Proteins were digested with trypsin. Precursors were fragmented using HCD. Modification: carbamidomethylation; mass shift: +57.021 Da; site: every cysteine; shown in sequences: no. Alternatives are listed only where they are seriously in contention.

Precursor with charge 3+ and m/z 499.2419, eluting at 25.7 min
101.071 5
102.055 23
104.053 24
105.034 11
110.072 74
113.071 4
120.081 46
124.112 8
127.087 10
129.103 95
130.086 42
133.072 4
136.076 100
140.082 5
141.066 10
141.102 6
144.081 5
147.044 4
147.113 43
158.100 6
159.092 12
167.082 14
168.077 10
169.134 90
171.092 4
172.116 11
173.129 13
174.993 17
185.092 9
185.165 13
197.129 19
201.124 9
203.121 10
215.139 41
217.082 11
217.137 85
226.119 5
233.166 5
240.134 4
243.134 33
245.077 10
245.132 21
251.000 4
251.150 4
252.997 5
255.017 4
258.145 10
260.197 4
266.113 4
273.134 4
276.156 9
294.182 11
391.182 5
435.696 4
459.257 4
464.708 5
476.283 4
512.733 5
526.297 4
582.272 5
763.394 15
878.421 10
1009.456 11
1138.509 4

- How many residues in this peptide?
  It contains 13 residues.

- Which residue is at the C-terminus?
  The residue is lysine (K).

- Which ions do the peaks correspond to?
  {"y1 +K": 147.113, "y4 +NKS": 476.283, "y7 +GTE": 763.394, "y8 +D": 878.421, "y9 +M": 1009.456, "y10 +E": 1138.509, "b2 +LM": 245.132, "y1-H2O": 129.103, "y1-NH3": 130.086, "y4-NH3": 459.257, "a2": 217.137, "Imm-E": 102.055, "Imm-M": 104.053}

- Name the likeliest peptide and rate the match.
  LMIEMDGTENKSK - 0.99

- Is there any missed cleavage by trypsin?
  1 in total, after K11.

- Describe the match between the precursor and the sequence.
  From the calculated m/z, 499.2425, an error of -1.3 ppm follows.